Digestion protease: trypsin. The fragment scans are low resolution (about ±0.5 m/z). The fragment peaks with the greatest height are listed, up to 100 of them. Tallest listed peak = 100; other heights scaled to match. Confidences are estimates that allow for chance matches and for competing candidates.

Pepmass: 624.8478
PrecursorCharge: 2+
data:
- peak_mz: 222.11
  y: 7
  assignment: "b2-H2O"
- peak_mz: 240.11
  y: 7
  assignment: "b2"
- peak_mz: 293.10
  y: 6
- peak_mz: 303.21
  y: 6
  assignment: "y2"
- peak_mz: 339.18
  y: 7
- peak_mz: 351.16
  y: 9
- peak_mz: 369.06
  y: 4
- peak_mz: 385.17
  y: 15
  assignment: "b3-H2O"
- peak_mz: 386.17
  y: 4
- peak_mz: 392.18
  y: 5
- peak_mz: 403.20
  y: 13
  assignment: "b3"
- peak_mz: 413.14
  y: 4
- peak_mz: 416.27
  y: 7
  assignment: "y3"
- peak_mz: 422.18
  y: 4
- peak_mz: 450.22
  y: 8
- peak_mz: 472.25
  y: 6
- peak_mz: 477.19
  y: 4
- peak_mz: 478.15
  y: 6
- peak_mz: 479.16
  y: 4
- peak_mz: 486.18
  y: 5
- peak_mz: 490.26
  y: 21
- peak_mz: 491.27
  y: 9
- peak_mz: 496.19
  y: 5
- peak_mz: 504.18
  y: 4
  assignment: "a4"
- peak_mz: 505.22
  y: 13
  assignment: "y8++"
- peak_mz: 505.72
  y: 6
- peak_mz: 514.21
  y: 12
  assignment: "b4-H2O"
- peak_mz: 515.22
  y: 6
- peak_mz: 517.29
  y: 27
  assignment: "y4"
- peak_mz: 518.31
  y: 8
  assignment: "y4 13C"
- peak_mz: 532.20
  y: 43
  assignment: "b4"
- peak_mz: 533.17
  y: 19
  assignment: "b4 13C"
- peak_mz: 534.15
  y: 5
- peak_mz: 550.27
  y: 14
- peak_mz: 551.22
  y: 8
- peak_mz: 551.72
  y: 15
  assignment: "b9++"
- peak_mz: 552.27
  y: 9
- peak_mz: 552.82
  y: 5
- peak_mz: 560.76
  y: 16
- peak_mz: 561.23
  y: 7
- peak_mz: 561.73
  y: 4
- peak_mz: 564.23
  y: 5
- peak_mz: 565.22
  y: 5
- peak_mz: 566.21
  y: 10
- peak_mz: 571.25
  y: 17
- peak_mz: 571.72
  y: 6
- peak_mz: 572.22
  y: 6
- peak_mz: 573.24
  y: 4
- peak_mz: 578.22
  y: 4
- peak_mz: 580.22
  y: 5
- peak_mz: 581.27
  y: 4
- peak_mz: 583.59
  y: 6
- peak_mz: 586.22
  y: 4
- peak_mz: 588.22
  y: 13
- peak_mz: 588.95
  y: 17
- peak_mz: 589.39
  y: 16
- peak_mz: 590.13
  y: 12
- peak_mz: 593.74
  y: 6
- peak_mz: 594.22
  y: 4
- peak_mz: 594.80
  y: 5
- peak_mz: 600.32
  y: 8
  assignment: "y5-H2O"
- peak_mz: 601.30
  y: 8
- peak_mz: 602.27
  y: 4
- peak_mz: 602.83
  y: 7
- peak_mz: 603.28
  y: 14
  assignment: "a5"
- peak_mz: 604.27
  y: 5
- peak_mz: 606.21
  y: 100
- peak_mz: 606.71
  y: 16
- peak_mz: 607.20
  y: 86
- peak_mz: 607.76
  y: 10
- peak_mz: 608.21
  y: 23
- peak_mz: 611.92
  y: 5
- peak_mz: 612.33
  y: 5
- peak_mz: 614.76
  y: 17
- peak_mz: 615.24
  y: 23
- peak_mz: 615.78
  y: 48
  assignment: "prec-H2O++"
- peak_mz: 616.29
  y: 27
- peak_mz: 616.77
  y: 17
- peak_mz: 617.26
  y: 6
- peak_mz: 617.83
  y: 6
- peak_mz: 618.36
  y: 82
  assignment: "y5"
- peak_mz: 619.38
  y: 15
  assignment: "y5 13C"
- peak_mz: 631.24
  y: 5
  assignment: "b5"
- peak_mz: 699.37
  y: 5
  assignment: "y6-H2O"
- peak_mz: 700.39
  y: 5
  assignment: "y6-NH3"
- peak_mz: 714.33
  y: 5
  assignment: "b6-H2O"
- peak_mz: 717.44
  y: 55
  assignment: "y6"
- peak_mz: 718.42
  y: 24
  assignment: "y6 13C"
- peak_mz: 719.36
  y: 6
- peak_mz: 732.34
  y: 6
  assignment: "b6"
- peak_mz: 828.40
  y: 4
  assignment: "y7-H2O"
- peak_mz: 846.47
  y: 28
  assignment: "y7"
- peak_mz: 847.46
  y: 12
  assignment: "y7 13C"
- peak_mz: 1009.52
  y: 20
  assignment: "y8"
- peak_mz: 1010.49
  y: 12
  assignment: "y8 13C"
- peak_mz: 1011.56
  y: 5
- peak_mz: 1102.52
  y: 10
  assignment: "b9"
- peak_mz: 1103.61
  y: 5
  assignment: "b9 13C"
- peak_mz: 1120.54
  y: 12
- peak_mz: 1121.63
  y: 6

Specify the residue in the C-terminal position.
Lysine, written K.

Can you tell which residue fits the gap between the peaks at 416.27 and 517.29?
The gap equals 101.02 and corresponds to threonine (T), which has a residue mass of 101.05.

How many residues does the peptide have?
Length: 10 residues.

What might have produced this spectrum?
[Gln->pyro-Glu]-QKYEVTTLRK, 0.99

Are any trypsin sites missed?
2 found, after K2 and R9.